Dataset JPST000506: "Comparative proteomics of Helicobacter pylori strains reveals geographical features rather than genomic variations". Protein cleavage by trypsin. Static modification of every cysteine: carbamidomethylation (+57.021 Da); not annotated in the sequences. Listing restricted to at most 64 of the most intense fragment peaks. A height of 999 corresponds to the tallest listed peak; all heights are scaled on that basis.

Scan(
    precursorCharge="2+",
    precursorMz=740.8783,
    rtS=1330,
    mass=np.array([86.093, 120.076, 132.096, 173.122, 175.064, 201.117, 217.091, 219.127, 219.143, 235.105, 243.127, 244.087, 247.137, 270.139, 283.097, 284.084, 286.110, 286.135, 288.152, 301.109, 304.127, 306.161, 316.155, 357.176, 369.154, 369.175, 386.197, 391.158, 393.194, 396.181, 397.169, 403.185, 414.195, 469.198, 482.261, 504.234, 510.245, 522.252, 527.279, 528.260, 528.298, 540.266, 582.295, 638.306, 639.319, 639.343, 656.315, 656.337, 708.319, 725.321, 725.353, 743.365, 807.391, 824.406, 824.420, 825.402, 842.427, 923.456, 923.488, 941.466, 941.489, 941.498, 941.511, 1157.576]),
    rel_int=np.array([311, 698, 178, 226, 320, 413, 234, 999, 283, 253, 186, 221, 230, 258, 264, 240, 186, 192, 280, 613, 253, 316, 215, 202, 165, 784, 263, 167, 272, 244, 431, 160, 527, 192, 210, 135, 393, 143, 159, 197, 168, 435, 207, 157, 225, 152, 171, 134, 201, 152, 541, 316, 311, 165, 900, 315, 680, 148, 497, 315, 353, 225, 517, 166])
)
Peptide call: QGDIIESVVFSSSL, probability 99%
Modifications: none | Chemical formula: C65H105N15O24 | Calculated mass: 1479.7457 Da | Mass error: -2.5 ppm | Bond coverage: 11 of 13 | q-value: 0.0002 | Organism: Helicobacter pylori
Identified fragments:
86.093,immonium L/I
132.096,y1
201.117,y2-H2O
217.091,internal FS-H2O
219.127,y2
235.105,internal FS
283.097,b3-H2O
284.084,b3-NH3
286.135,internal GDI
288.152,y3-H2O
301.109,b3
306.161,y3
386.197,a4
393.194,y4
396.181,b4-H2O
397.169,b4-NH3
414.195,b4
510.245,b5-NH3
522.252,y5-H2O
527.279,b5
540.266,y5
638.306,b6-H2O
639.319,b6-NH3
639.343,y6
656.315,b6
725.353,b7-H2O
743.365,b7
807.391,y8-H2O
824.420,b8-H2O
825.402,b8-NH3
842.427,b8
923.488,b9-H2O
941.498,b9
1157.576,b11-H2O